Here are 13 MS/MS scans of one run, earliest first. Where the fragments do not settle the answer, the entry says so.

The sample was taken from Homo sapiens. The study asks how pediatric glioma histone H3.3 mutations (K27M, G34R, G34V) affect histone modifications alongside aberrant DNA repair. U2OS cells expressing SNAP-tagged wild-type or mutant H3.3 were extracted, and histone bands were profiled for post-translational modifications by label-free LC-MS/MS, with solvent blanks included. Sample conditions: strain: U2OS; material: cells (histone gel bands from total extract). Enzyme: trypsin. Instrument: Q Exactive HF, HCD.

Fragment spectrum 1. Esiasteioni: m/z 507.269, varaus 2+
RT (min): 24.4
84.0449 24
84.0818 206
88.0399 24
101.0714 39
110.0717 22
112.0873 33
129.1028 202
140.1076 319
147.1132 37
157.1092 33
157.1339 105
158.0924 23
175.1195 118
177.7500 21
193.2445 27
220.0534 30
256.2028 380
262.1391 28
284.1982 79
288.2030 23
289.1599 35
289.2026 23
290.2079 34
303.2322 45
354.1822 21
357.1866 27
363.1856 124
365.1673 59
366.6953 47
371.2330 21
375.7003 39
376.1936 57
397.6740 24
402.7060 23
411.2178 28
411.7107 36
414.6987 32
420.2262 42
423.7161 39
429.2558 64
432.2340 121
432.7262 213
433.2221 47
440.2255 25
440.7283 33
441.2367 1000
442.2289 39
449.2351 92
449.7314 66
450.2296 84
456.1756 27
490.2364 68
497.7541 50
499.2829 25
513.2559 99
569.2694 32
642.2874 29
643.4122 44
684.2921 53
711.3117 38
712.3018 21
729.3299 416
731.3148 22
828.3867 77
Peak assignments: 84.04 = immonium E-H2O, 110.07 = immonium H, 112.09 = immonium R-NH3, 157.11 = y1-H2O, 157.13 = a1, 158.09 = y1-NH3, 175.12 = y1, 256.20 = a2, 284.20 = b2, 289.16 = y3, 365.17 = y7(2+), 371.23 = b3, 376.19 = y4, 414.70 = y8(2+), 497.75 = precursor-H2O(2+), 513.26 = y5, 642.29 = y6, 711.31 = y7-H2O, 712.30 = y7-NH3, 729.33 = y7, 828.39 = y8
Top hit: K[+56.0262]VSEHSGGR as its M+1 isotope, uncertain

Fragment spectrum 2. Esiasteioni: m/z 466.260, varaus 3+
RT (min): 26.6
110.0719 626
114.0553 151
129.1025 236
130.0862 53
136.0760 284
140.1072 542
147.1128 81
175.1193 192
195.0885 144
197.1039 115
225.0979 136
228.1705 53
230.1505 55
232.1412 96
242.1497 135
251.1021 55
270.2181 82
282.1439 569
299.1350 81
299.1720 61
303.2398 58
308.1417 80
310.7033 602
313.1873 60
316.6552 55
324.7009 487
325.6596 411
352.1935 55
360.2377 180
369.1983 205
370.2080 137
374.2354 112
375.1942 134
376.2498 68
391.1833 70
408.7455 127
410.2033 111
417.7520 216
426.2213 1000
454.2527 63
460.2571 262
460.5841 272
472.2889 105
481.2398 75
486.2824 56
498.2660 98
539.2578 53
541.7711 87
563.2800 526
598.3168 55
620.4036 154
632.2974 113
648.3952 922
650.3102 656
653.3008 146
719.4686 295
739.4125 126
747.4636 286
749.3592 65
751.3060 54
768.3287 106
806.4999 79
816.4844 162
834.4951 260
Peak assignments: 110.07 = immonium H, 175.12 = y1, 195.09 = int GH, 197.10 = int SH-CO, 225.10 = int SH, 232.14 = y2, 270.22 = a2, 282.14 = y5(2+), 316.66 = y6-H2O(2+), 324.70 = b5(2+), 325.66 = y6(2+), 369.20 = y3, 374.24 = b6(2+), 375.19 = y7(2+), 408.75 = b7-H2O(2+), 417.75 = b7(2+), 426.22 = y4, 460.26 = precursor-H2O(3+), 460.58 = precursor-NH3(3+), 486.28 = b8(2+), 541.77 = y10-NH3(2+), 563.28 = y5, 598.32 = y11-NH3(2+), 620.40 = a5, 632.30 = y6-H2O, 648.40 = b5, 650.31 = y6, 719.47 = a6, 747.46 = b6, 806.50 = a7, 816.48 = b7-H2O, 834.50 = b7
Top hit: K[+56.0262]LRGHVSHGHGR, favoured

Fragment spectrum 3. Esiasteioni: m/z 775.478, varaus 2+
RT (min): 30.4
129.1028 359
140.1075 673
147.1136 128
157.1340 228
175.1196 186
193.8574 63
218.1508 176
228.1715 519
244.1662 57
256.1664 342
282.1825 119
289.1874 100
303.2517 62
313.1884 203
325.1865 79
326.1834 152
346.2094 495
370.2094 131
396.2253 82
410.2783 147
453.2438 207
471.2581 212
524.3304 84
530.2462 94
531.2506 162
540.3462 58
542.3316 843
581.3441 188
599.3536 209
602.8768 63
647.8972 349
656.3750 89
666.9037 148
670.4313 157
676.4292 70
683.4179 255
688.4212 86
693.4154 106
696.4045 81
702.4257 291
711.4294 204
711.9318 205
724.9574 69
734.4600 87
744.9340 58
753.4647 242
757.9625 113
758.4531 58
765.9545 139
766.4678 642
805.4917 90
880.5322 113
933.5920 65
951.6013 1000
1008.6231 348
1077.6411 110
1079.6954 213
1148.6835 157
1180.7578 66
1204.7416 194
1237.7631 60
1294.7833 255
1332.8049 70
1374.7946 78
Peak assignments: 129.10 = y1-H2O, 147.11 = y1, 157.13 = a1, 218.15 = y2, 228.17 = a2, 256.17 = b2, 282.18 = int PK[+56.0262], 289.19 = y3, 313.19 = b3, 325.19 = int PVGA, 346.21 = y4, 370.21 = b4, 396.23 = int PVGAA, 410.28 = int KPK[+56.0262], 453.24 = b5-H2O, 471.26 = b5, 540.35 = y10(2+), 542.33 = y6, 581.34 = b6-H2O, 599.35 = b6, 602.88 = b11(2+), 647.90 = y13(2+), 666.90 = b13(2+), 670.43 = y7, 683.42 = y14(2+), 693.42 = b14-H2O(2+), 696.40 = b7, 702.43 = b14(2+), 766.47 = precursor-H2O(2+), 880.53 = b8, 951.60 = y9, 1008.62 = b9, 1079.70 = y10, 1204.74 = b11, 1237.76 = y12, 1294.78 = y13, 1332.80 = b13
Top hit: K[+56.0262]AGGTKPK[+56.0262]KPVGAAK, favoured; or [+56.0262]-KAGGTKPK[+56.0262]KPVGAAK, outside chance
Too few site-determining ions to place the modification firmly.

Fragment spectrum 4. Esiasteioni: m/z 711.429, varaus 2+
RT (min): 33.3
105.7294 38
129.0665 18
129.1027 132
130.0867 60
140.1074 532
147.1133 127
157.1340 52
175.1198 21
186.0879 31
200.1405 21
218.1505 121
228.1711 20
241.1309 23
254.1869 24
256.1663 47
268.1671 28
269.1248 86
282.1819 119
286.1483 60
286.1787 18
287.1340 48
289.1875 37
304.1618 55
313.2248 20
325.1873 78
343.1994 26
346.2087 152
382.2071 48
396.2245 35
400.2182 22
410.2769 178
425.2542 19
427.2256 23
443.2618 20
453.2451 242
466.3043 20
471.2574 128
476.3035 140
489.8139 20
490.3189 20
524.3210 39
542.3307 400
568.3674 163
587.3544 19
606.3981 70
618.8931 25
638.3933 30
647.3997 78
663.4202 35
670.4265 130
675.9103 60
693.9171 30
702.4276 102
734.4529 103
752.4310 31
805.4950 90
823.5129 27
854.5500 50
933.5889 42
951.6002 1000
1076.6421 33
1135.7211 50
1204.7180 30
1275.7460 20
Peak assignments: 129.07 = b2, 129.10 = y1-H2O, 130.09 = y1-NH3, 147.11 = y1, 186.09 = b3, 200.14 = y2-H2O, 218.15 = y2, 254.19 = int K[+56.0262]P-CO, 268.17 = int TK[+56.0262]-H2O, 269.12 = b4-H2O, 282.18 = int K[+56.0262]P, 286.18 = int TK[+56.0262], 287.13 = b4, 289.19 = y3, 313.22 = int K[+56.0262]K, 325.19 = int PVGA, 343.20 = int GTK[+56.0262], 346.21 = y4, 396.22 = int PVGAA, 400.22 = int GGTK[+56.0262], 410.28 = int PK[+56.0262]K, 443.26 = a5, 453.25 = b5-H2O, 466.30 = int K[+56.0262]PK[+56.0262], 471.26 = b5, 476.30 = y9(2+), 542.33 = y6, 568.37 = y10(2+), 606.40 = int PK[+56.0262]KPV, 618.89 = y11(2+), 638.39 = y12-H2O(2+), 647.40 = y12(2+), 663.42 = int PK[+56.0262]KPVG, 670.43 = y7, 675.91 = y13(2+), 702.43 = precursor-H2O(2+), 752.43 = b7, 854.55 = y8, 951.60 = y9, 1076.64 = b10, 1135.72 = y10, 1204.72 = b12, 1275.75 = b13
Top hit: AGGTK[+56.0262]PK[+56.0262]KPVGAAK, probable

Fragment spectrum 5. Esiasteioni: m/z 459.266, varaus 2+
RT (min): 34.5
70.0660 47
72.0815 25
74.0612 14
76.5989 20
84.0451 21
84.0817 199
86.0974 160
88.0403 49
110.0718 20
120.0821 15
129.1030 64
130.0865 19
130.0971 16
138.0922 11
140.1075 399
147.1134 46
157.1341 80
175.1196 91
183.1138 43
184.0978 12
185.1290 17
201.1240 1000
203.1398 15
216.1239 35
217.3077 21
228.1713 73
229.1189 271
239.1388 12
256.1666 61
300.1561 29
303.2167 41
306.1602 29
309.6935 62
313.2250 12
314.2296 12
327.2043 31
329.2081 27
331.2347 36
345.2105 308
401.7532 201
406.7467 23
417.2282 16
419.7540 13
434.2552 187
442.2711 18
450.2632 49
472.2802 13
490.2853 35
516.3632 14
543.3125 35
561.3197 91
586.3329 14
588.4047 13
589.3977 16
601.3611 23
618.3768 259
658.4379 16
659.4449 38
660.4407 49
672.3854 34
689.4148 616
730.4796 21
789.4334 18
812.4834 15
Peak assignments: 84.08 = immonium K-NH3, 86.10 = immonium L/I, 88.04 = a1, 129.10 = y1-H2O, 130.09 = y1-NH3, 147.11 = y1, 157.13 = int LA-CO, 185.13 = int LA, 201.12 = a2, 228.17 = int AK[+56.0262]-CO, 229.12 = b2, 256.17 = int AK[+56.0262], 300.16 = b3, 303.22 = y2, 309.69 = y4(2+), 345.21 = y5(2+), 401.75 = y6(2+), 417.23 = y3-NH3, 434.26 = y3, 450.26 = precursor-H2O(2+), 543.31 = int AK[+56.0262]MR, 618.38 = y4, 672.39 = y5-NH3, 689.41 = y5
Top hit: DLAK[+56.0262]MRK, probable

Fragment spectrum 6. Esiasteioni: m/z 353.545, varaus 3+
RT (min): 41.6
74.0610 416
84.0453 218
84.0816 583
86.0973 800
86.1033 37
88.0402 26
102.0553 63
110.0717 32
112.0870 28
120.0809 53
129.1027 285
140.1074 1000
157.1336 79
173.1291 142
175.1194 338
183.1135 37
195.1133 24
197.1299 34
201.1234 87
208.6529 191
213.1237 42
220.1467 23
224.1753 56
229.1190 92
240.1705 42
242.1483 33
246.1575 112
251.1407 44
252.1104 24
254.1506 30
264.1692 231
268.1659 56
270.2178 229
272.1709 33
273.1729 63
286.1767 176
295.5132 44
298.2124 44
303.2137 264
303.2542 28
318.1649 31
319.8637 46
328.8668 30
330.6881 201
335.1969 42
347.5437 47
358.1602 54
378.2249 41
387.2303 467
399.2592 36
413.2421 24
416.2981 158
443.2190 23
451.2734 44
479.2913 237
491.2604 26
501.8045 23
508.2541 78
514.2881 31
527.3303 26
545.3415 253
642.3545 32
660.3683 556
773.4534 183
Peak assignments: 74.06 = a1, 84.05 = immonium E-H2O, 84.08 = immonium K-NH3, 86.10 = immonium L/I, 88.04 = immonium D, 102.06 = immonium E, 112.09 = immonium R-NH3, 175.12 = y1, 201.12 = int LD-CO, 208.65 = y3(2+), 229.12 = int LD, 264.17 = y4-H2O(2+), 268.17 = b2-H2O, 270.22 = int K[+56.0262]L-CO, 273.17 = y4(2+), 286.18 = b2, 298.21 = int K[+56.0262]L, 303.21 = y2, 319.86 = y7(3+), 330.69 = y5(2+), 347.54 = precursor-H2O(3+), 358.16 = int LDE, 378.22 = y6-H2O(2+), 387.23 = y6(2+), 399.26 = b3, 413.24 = int K[+56.0262]LD, 416.30 = y3, 479.29 = y7(2+), 514.29 = b4, 527.33 = y4-H2O, 545.34 = y4, 642.35 = y5-H2O, 660.37 = y5, 773.45 = y6
Top hit: TK[+56.0262]LDELKR, probable

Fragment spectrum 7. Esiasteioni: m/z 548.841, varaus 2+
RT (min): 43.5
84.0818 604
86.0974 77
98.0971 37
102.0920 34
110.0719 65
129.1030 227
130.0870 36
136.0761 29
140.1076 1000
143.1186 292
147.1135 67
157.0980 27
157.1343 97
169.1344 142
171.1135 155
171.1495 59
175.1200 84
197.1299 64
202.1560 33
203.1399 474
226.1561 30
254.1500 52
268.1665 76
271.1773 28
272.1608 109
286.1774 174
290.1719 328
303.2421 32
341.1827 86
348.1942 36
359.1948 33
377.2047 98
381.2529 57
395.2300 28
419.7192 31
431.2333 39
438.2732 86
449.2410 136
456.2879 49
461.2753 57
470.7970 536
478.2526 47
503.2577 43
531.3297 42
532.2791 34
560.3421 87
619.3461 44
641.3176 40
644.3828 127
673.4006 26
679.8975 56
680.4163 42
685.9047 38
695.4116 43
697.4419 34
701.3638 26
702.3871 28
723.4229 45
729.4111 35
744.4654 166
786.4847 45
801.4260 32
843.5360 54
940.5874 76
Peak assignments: 84.08 = immonium K-NH3, 129.10 = a2, 130.09 = y1-NH3, 147.11 = y1, 157.10 = b2, 226.16 = a3, 254.15 = b3, 272.16 = y5-NH3(2+), 381.25 = int PVK[+56.0262], 461.28 = y4, 470.80 = y8(2+), 560.34 = y5, 695.41 = int PVK[+56.0262]VTN, 744.47 = y6, 843.54 = y7, 940.59 = y8
Top hit: GVPVK[+56.0262]VTNVK, probable

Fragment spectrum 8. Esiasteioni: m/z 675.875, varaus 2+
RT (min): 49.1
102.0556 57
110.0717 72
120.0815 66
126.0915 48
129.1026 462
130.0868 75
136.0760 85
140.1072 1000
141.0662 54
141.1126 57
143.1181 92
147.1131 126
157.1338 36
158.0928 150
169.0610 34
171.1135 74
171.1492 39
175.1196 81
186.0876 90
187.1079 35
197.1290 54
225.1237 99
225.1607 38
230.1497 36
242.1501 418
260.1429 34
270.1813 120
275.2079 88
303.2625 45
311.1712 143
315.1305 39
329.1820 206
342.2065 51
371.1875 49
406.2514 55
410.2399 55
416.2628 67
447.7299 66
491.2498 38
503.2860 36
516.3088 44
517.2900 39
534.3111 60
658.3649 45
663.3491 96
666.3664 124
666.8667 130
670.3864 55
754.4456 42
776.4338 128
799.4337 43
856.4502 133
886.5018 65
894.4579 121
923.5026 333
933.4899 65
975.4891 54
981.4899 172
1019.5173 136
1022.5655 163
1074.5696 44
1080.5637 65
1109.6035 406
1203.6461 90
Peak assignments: 102.06 = immonium E, 120.08 = immonium F, 129.10 = y1-H2O, 130.09 = y1-NH3, 147.11 = y1, 225.12 = b2-NH3, 242.15 = b2, 275.21 = y2, 311.17 = b3-H2O, 329.18 = b3, 406.25 = y3, 410.24 = b4-H2O, 534.31 = y4, 663.35 = y5, 666.87 = precursor-H2O(2+), 670.39 = b6-H2O, 776.43 = y6, 799.43 = b7-H2O, 923.50 = y7, 1022.57 = y8, 1109.60 = y9
Top hit: GK[+56.0262]SVFLEQMKK, probable

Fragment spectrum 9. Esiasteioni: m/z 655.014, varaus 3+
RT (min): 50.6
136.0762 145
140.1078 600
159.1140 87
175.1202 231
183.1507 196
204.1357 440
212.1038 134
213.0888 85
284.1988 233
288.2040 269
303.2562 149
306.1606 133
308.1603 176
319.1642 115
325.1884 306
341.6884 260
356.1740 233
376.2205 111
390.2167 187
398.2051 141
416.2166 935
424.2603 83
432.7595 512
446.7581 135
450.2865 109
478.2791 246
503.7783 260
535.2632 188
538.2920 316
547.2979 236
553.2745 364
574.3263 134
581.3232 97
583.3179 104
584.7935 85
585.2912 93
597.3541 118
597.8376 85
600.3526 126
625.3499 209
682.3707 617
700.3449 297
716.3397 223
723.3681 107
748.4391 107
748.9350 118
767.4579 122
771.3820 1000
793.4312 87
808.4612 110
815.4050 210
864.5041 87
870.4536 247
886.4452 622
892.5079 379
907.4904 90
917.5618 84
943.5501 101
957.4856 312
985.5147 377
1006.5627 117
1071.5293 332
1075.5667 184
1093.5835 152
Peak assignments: 204.14 = y2, 213.09 = int PD, 284.20 = b2, 319.16 = y3, 325.19 = int PIN, 341.69 = b6(2+), 356.17 = int AFH, 390.22 = b7(2+), 398.21 = y4-H2O, 416.22 = y4, 446.76 = b8(2+), 450.29 = a4, 478.28 = b4, 503.78 = b9(2+), 535.26 = y5-H2O, 538.29 = b10-H2O(2+), 547.30 = b10(2+), 553.27 = y5, 597.35 = a5, 625.35 = b5, 682.37 = b6, 700.34 = y6, 771.38 = y7, 870.45 = y8, 892.51 = b8, 957.49 = y9, 1006.56 = b9, 1071.53 = y10, 1075.57 = b10-H2O, 1093.58 = b10
Top hit: VK[+56.0262]GHFGPINSVAFHPDGK, probable

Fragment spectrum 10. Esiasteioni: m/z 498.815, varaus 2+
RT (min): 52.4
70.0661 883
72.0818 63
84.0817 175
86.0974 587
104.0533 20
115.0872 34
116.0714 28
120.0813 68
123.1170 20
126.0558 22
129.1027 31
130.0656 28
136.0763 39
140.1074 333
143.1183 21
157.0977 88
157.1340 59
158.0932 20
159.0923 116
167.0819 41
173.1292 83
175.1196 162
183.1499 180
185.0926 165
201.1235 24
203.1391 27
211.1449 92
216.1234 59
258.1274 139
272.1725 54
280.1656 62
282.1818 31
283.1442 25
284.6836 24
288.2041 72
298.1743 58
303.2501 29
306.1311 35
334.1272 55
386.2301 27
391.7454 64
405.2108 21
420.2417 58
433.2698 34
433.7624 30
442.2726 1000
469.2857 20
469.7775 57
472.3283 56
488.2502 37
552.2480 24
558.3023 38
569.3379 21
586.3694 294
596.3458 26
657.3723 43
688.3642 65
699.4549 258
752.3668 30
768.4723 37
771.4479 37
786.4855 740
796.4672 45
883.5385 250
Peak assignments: 70.07 = immonium P, 86.10 = immonium L/I, 157.10 = int PS-CO, 158.09 = y1-NH3, 167.08 = int PS-H2O, 173.13 = int SL-CO, 175.12 = y1, 183.15 = a2, 185.09 = int PS, 201.12 = int SL, 211.14 = b2, 280.17 = b3-H2O, 288.20 = y2, 298.17 = b3, 433.27 = y7-H2O(2+), 433.76 = y7-NH3(2+), 442.27 = y7(2+), 472.33 = y3, 569.34 = y4-NH3, 586.37 = y4, 596.35 = int PSLNK[+56.0262], 699.45 = y5, 768.47 = y6-H2O, 786.49 = y6, 883.54 = y7
Top hit: LPSLNK[+56.0262]LR, probable

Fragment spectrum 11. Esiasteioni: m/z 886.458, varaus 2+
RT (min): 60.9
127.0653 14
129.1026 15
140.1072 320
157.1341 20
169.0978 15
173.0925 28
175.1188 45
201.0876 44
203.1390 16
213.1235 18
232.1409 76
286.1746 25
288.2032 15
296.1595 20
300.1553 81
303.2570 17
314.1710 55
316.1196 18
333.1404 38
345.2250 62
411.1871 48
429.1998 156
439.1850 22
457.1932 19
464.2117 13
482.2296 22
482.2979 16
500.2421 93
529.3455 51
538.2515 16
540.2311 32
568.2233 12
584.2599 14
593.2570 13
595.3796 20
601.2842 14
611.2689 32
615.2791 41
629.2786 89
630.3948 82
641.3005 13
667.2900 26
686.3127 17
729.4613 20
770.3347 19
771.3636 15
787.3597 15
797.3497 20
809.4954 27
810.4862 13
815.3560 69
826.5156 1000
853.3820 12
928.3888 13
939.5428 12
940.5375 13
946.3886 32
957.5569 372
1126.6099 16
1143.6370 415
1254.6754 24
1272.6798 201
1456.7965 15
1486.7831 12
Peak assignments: 173.09 = a2, 175.12 = y1, 201.09 = b2, 232.14 = y2, 286.17 = int TK[+56.0262], 296.16 = int K[+56.0262]E-H2O, 300.16 = int DK[+56.0262], 314.17 = int K[+56.0262]E, 345.23 = y3, 411.19 = int EDK[+56.0262]-H2O, 429.20 = int EDK[+56.0262], 482.23 = b4-H2O, 482.30 = int PVTK[+56.0262], 529.35 = y4, 595.38 = int PVTK[+56.0262]L, 601.28 = a5, 611.27 = b5-H2O, 615.28 = int DK[+56.0262]EW, 629.28 = b5, 630.39 = y5, 729.46 = y6, 787.36 = a6, 797.35 = b6-H2O, 809.50 = y7-NH3, 815.36 = b6, 826.52 = y7, 928.39 = b7-H2O, 939.54 = y8-H2O, 940.54 = y8-NH3, 957.56 = y8, 1126.61 = y9-NH3, 1143.64 = y9, 1254.68 = y10-H2O, 1272.68 = y10, 1456.80 = y11
Top hit: AEDK[+56.0262]EWMPVTK[+56.0262]LGR, probable

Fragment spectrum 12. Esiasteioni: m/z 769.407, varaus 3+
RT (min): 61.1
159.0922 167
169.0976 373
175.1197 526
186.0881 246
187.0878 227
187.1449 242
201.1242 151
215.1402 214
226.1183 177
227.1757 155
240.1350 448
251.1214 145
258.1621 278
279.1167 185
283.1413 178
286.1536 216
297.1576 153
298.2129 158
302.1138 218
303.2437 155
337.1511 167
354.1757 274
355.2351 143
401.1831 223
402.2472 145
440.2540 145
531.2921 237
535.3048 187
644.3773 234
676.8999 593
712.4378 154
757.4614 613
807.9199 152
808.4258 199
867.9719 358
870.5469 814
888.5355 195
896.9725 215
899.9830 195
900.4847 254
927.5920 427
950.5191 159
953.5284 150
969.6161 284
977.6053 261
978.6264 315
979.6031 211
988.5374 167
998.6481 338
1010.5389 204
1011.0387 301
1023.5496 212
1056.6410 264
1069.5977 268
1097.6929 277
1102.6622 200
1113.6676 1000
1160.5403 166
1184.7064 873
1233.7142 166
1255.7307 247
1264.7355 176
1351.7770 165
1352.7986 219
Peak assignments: 159.09 = immonium W, 258.16 = a2, 286.15 = b2, 401.18 = b3, 867.97 = y15(2+), 888.54 = y7, 1010.54 = y18(2+), 1011.04 = y18(2+) 13C, 1102.66 = y9, 1233.71 = y10
Top hit: VWDAVSGDELMTLAHKHIVK[+56.0262] as its M+1 isotope, outside chance; or VWDAVSGDELMTLAHK[+56.0262]HIVK as its M+1 isotope, outside chance
Too few site-determining ions to place the modification firmly.

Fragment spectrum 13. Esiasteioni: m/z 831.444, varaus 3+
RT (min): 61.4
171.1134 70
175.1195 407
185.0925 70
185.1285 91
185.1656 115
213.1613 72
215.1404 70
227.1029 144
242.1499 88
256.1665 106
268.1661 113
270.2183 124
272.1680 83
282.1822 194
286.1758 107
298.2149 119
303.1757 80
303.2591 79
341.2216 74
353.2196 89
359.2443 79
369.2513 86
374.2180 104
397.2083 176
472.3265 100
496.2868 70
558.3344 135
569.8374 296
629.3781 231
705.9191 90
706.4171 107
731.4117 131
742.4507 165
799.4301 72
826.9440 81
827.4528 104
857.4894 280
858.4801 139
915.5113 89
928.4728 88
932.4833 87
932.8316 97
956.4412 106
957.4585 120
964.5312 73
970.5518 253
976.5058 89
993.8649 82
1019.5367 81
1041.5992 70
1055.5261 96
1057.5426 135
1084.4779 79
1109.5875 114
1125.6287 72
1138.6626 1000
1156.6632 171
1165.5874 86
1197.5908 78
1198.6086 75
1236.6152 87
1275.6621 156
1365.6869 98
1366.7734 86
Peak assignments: 175.12 = y1, 242.15 = int AGL, 268.17 = int GLP, 282.18 = int LPA, 303.18 = y2, 369.25 = int LAK[+56.0262], 374.22 = y3, 397.21 = int PALD, 558.33 = y4, 569.84 = y10(2+), 629.38 = y5, 742.45 = y6, 857.49 = y7, 970.55 = y8, 1041.60 = y9, 1138.66 = y10
Top hit: GVPESLASGEGAGAGLPALDLAK[+56.0262]AQR as its M+1 isotope, uncertain